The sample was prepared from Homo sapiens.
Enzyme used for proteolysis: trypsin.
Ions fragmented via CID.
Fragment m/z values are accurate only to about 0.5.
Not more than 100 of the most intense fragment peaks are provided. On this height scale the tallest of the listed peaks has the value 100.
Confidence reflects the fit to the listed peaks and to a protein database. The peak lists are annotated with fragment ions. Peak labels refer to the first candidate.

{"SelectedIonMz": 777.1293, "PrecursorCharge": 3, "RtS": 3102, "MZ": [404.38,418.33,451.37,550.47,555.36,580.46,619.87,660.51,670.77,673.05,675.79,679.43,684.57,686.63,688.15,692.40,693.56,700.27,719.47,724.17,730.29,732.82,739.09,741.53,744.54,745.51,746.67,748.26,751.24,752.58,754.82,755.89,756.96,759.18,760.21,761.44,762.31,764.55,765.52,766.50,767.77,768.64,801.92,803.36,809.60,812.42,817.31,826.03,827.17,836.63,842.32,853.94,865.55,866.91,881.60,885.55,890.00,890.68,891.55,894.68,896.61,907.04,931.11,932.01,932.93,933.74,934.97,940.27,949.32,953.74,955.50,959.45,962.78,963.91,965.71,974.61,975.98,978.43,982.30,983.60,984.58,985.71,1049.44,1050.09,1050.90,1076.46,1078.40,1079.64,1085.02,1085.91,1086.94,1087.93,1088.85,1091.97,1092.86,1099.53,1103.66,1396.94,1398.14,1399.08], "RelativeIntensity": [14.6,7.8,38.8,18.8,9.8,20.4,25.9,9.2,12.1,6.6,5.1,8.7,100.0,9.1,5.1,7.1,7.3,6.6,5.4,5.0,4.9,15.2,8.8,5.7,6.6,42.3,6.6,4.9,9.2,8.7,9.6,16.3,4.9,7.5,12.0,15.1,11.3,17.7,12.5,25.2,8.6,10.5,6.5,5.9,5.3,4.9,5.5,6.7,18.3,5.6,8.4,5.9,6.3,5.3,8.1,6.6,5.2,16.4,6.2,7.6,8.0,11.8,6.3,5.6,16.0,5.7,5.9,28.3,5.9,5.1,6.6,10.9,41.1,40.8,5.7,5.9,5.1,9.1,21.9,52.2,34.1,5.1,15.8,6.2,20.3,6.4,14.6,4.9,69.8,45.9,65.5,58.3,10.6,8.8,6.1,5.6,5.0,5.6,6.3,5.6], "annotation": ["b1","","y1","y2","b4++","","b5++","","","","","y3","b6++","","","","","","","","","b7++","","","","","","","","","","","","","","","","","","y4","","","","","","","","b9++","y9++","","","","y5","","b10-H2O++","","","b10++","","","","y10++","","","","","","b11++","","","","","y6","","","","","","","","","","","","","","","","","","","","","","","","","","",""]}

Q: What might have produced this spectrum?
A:
1. (+304.21)-VIC(+57.02)K(+304.21)EEPVSEVK(+304.21)	very high, 99%

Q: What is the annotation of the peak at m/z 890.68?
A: The identity of the m/z 890.68 peak is b10++: the first 10 residues (VICKEEPVSE), charge 2+.